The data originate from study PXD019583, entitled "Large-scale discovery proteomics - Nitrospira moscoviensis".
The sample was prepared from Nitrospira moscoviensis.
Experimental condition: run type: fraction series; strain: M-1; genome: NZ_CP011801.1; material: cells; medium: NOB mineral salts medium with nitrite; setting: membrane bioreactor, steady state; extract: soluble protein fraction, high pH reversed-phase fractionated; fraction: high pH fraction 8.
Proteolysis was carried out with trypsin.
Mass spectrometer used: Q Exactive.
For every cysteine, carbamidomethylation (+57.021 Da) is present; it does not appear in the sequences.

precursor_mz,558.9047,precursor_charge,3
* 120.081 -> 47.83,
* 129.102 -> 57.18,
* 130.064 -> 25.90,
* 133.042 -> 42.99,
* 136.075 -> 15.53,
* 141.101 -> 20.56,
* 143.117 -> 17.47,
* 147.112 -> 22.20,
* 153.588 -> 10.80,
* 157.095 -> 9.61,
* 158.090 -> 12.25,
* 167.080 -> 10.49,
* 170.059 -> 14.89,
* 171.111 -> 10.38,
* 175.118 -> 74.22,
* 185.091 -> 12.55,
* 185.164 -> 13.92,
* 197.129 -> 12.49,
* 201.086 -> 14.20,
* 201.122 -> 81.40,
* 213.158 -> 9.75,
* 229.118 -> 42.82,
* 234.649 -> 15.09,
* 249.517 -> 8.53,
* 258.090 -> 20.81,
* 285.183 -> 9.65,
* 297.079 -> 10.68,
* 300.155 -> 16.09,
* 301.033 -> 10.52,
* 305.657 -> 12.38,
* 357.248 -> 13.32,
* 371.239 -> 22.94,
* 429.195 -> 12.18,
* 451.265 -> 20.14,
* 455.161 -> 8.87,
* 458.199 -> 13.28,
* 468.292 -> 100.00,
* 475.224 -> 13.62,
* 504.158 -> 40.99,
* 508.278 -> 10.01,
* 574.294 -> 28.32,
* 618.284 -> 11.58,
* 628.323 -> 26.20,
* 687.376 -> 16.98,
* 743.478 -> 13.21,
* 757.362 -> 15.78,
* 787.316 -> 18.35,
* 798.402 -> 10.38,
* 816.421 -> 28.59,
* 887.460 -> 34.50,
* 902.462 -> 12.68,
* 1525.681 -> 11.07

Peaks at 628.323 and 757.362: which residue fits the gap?
The separation is 129.039, consistent with glutamate (E) at residue mass 129.043.

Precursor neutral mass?
That works out to 1673.692 Da: (m/z − 1.00728) × 3.

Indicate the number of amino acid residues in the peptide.
Peptide length = 14 residues.

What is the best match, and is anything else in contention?
  SPVPCMDMECPPVR, probability 0.99

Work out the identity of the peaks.
ion	m/z
y1	175.118
y3	371.239
y4	468.292
y4^2	234.649
y5	628.323
y6	757.362
b2	185.091
b7	787.316
y1-NH3	158.090
y4-NH3	451.265
b2-H2O	167.080
a2	157.095
internal PCMD	504.158
Imm-C(cam)	133.042

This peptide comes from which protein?
Pyruvate:ferredoxin oxidoreductase alpha subunit (porA, A0A0K2G8Q9), residues 223 to 236.

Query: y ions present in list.
y1, y3, y4, y5 and y6.